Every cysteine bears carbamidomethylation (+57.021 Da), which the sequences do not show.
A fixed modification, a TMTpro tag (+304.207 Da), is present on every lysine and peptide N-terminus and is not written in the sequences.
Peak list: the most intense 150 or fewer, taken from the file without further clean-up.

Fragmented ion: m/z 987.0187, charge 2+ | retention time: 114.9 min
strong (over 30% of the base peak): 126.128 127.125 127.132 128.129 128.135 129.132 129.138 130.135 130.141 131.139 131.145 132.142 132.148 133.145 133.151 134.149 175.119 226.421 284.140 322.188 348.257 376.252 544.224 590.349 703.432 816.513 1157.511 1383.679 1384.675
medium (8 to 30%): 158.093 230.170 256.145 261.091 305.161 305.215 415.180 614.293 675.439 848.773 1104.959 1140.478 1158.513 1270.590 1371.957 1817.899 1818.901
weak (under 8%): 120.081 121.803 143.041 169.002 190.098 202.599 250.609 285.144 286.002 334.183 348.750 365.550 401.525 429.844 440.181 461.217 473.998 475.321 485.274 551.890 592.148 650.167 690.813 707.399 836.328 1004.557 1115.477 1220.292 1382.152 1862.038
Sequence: AVDLIPWMEYEFR
Estimated confidence: confident, 99%
Calculated monoisotopic mass: 1972.0089 Da
Precursor mass error: +7.1 ppm
Intensity explained: 88%
Bond coverage: 8 of 12
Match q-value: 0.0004
Protein: Contactin-1 (Cntn1, Q63198)
Position in protein: 670-682
Neutral mass: 1972.023 Da
Order not fixed by the main ion series: P6-E9, Y10-E11
Labelled peaks: 120.081 is immonium F | 126.128 is reporter ion | 127.125 is reporter ion | 127.132 is reporter ion | 128.129 is reporter ion | 128.135 is reporter ion | 129.132 is reporter ion | 129.138 is reporter ion | 130.135 is reporter ion | 130.141 is reporter ion | 131.139 is reporter ion | 131.145 is reporter ion | 132.142 is reporter ion | 132.148 is reporter ion | 133.145 is reporter ion | 133.151 is reporter ion | 134.149 is reporter ion | 158.093 is y1-NH3 | 175.119 is y1 | 256.145 is int(PW-CO) | 261.091 is int(ME) | 284.140 is int(PW) | 285.144 is int(PW) M+1 | 305.161 is y2-NH3 | 305.215 is intact tag | 322.188 is y2 | 348.257 is a1 | 376.252 is b1 | 415.180 is int(PWM) | 440.181 is int(YEF) | 475.321 is b2 | 544.224 is int(PWME) | 590.349 is b3 | 614.293 is y4 | 675.439 is a4 | 703.432 is b4 | 816.513 is b5 | 836.328 is int(PWMEYE) | 1140.478 is y8-NH3 | 1157.511 is y8 | 1158.513 is y8 M+1 | 1270.590 is y9 | 1383.679 is y10 | 1384.675 is y10 M+1

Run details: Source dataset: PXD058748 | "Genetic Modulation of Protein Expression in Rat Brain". In terms of species, the sample is from Rattus norvegicus. Experimental condition: material: whole brain. Proteolysis: trypsin. Acquisition details: instrument Orbitrap Fusion, fragmentation HCD.